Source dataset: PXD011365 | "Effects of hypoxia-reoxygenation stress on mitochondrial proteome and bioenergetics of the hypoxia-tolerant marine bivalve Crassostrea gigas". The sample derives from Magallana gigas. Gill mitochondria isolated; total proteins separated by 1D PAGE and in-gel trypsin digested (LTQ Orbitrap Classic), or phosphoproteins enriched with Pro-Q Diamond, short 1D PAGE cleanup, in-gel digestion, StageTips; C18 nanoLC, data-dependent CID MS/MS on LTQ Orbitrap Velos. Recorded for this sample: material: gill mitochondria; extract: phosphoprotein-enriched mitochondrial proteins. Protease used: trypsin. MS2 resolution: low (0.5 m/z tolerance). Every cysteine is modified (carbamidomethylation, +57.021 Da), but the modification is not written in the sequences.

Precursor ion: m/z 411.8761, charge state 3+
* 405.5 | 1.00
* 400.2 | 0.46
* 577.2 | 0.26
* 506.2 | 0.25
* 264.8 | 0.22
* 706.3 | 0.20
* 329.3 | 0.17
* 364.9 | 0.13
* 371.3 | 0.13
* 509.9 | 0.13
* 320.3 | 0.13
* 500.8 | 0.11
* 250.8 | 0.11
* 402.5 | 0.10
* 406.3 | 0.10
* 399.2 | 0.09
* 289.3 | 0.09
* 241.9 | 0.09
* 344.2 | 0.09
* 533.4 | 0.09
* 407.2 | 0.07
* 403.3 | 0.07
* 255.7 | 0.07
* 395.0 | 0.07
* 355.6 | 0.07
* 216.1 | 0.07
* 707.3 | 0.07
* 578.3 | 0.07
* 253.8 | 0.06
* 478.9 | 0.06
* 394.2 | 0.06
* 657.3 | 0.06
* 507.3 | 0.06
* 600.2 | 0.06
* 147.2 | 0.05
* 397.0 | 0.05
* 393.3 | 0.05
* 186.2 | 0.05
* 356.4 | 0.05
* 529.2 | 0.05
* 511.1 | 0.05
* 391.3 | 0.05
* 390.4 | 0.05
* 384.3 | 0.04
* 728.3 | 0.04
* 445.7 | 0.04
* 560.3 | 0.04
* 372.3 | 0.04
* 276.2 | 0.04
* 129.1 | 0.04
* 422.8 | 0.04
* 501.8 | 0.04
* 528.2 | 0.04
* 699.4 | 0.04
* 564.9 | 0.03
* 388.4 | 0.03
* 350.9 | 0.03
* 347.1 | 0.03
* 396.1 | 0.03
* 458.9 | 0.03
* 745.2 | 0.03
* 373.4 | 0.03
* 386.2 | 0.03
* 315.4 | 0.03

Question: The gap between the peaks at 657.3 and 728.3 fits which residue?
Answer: Taking the difference yields 71.0, in agreement with alanine (A), residue mass 71.0.

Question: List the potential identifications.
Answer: SKQPSEAVMEK
Conf.: 99%

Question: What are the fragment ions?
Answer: 129.1: y1-H2O, 147.2: y1, 216.1: b2, 264.8: b5(2+), 276.2: y2, 289.3: y5(2+), 320.3: b6-H2O(2+), 329.3: b6(2+), 344.2: b3, 364.9: b7(2+), 445.7: y8(2+), 500.8: y9-H2O(2+), 506.2: y4, 507.3: y4 M+1, 509.9: y9(2+), 528.2: b5, 577.2: y5, 578.3: y5 M+1, 657.3: b6, 706.3: y6, 707.3: y6 M+1, 728.3: b7

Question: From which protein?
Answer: Adenylyl cyclase-associated protein (CGI_10022483, K1QI97), residues 209 to 219; number of other genes with the same peptide: 3.

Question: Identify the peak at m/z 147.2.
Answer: Ion y1 is the peak at m/z 147.2: the last residue (K), charge 1+.

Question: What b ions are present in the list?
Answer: b2, b3, b5, b6 and b7.